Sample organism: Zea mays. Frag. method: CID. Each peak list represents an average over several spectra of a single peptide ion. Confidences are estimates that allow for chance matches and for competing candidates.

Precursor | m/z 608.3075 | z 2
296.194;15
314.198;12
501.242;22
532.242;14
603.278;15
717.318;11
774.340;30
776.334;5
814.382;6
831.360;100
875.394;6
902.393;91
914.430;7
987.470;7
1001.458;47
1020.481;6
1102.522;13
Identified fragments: 296.194: b3-H2O, 314.198: b3, 501.242: y11++, 532.242: y5, 603.278: y6, 717.318: y7, 774.340: y8, 831.360: y9, 902.393: y10, 1001.458: y11, 1102.522: y12
Likeliest peptide: ITVAGGNANDGAR [99%]
Mods: none; Formula: C48H82N18O19; Calculated monoisotopic mass: 1214.6004 Da; Explained intensity: 91%; Bonds covered: 8 of 12